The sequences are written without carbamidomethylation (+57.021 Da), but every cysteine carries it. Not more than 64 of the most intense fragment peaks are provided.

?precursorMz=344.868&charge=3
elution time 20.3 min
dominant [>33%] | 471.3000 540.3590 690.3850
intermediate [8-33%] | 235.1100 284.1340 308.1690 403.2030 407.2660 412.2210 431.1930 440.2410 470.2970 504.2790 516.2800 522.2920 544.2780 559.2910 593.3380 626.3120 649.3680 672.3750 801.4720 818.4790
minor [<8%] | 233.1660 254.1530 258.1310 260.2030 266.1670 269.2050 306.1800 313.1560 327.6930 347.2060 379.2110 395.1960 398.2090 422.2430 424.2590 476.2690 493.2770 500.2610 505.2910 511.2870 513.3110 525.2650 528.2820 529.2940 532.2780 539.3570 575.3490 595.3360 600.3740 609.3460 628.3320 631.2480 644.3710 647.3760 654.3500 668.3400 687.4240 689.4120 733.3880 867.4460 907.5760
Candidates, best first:
1) DVKPADFIK - good
Modifications: none
Formula: C48H77N11O14
Calculated monoisotopic mass: 1031.5651 Da
Explained intensity: 41%
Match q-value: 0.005
Neutral mass: 1031.582 Da
Order not fixed by the main ion series: D1-V2, F7-K9
Interpreted peaks: y3 (407.2660), internal KPAD (412.2210), b4-H2O (422.2430), internal PADF (431.1930), b5-H2O (493.2770), y4-H2O (504.2790), b5 (511.2870), y4 (522.2920), internal PADFI (544.2780), y5 (593.3380), b6 (626.3120), y6-H2O (672.3750), y6 (690.3850), y7 (818.4790)

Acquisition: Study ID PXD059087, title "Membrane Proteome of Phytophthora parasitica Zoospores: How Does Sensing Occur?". This one is from Phytophthora nicotianae. Conditions of this sample: material: zoospore flagella membrane fraction; time: zoospore stage; medium: V8 liquid medium, then 2% water agar for 7 days, zoospores released in water; extract: membrane-enriched (Mem-PER), SDS-PAGE gel band in-gel tryptic digest. The peptides come from proteins digested with trypsin. For these measurements the instrument was timsTOF Pro.